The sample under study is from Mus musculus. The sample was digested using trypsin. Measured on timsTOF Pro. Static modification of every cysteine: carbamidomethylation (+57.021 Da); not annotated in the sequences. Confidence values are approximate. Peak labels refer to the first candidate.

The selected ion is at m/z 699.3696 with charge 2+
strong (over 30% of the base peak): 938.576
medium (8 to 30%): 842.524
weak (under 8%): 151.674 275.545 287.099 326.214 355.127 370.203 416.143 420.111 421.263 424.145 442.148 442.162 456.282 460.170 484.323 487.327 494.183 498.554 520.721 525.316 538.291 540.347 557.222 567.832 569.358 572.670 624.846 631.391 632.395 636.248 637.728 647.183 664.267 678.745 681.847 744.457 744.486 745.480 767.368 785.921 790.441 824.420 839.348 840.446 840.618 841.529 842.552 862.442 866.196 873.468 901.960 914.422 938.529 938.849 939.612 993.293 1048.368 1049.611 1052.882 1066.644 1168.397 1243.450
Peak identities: 484.323 y4, 631.391 y5, 744.486 y6, 841.529 y7, 421.263 y7++, 938.576 y8, 1066.644 y9, 460.170 b4, 557.222 b5, 767.368 b7, 914.422 b8, 1049.611 y9-NH3, 525.316 y9-NH3++, 442.162 b4-H2O
Proposed sequence: DDTQPPLFIPVR
Match probability: 99%
Elemental formula: C64H100N16O19
Precursor mass error: -7.4 ppm
Intensity explained: 56%
Source protein: Maestro heat-like repeat-containing protein family member 7 (Mroh7, A2AVR2)
Location: 848-859
Taxon: Mus musculus
Observed mass: 1396.725 Da
Residues whose order the peaks leave open: D1-T3, I9-R12